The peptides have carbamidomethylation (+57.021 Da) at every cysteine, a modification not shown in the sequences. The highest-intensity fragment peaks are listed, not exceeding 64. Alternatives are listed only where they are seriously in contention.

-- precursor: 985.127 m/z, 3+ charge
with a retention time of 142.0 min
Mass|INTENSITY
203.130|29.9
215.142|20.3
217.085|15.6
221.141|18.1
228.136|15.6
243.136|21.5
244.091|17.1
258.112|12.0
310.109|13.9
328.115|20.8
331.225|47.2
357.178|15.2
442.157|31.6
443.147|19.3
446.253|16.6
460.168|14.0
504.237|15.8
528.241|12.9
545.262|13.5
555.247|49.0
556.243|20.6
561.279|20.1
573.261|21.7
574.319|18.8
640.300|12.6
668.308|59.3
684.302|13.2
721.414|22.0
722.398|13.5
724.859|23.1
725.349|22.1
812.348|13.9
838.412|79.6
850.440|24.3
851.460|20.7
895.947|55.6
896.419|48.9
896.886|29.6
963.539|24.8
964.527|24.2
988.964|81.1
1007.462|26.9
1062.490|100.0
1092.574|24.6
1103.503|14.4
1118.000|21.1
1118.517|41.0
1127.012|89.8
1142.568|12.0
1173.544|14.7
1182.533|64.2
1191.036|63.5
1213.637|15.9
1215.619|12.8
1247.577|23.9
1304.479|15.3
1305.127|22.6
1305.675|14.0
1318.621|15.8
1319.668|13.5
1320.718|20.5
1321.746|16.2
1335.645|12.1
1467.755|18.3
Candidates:
1) ESENLQEFWDNLIGGVDMVTDDDRR [0.99]
Mods: none; Chemical formula: C124H189N35O47S; Theoretical neutral mass: 2952.3196 Da; Explained intensity: 58%; Backbone bonds with an ion: 13 of 24; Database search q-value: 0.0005; Species: Homo sapiens; Termini: one end was not made by the enzyme; Order not fixed by the main ion series: E1-S2, E3-N4, W9-D10, N11-L12, G14-D17, M18-D21
Assigned peaks:
- 217.085: b2
- 228.136: NL internal
- 258.112: QE internal
- 328.115: b3-H2O
- 331.225: y2
- 357.178: ENL internal
- 442.157: b4-H2O
- 443.147: b4-NH3
- 446.253: y3
- 460.168: b4
- 504.237: y8++
- 545.262: a5
- 555.247: b5-H2O
- 561.279: y4
- 573.261: b5
- 668.308: y12++
- 724.859: y13++
- 812.348: b7-H2O
- 838.412: y15++
- 988.964: y17++
- 1007.462: y8
- 1062.490: y18++
- 1118.000: y19-H2O++
- 1118.517: y19-NH3++
- 1127.012: y19++
- 1182.533: y20-NH3++
- 1191.036: y20++
- 1247.577: y21++

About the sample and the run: In terms of species, the sample is from Homo sapiens. Experimental condition: strain: HK-2; material: cells. The enzyme used for digestion was trypsin. MS instrument: Q Exactive | fragmentation: HCD.